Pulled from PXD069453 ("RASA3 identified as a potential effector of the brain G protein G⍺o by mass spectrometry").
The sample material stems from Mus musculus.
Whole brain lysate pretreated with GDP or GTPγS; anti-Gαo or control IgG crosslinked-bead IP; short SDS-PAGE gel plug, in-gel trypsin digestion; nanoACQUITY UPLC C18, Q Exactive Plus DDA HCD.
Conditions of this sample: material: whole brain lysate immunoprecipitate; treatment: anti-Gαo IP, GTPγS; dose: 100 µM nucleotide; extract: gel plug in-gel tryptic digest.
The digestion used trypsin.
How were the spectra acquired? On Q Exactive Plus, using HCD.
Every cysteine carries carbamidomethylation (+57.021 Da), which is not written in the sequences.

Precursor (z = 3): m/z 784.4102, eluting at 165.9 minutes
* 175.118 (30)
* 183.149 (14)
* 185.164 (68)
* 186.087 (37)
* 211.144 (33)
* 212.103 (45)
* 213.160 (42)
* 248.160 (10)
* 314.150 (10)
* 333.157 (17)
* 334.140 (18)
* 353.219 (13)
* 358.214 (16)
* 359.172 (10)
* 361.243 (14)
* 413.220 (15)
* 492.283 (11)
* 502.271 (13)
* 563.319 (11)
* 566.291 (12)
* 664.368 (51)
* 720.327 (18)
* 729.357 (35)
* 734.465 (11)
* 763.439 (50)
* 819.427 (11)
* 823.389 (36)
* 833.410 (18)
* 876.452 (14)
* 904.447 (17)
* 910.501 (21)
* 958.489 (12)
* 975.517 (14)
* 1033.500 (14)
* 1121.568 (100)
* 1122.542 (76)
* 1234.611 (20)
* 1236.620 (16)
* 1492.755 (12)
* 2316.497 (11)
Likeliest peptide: LVASMPLFANADPNFVTAMLTK, probability 99%
Precursor error: +1.0 ppm; Intensity explained: 38%; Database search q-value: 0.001; Source protein: Potassium/sodium hyperpolarization-activated cyclic nucleotide-gated channel 2 (Hcn2, O88703); Residues: 511-532; Protein's organism: Mus musculus; Stretches of unproven order: L1-V2, A3-M5, P6-F8, A9-A11, D12-N14, T21-K22
Peaks accounted for: 185.164 [a(2)], 213.160 [b(2)], 248.160 [y(2)], 333.157 [int(FAN)], 353.219 [b(4)-H2O], 358.214 [int(PLF)], 359.172 [int(PNF)], 361.243 [y(3)], 492.283 [y(4)], 502.271 [b(5)], 563.319 [y(5)], 664.368 [y(6)], 763.439 [y(7)], 910.501 [y(8)], 1236.620 [y(11)], 1492.755 [y(14)]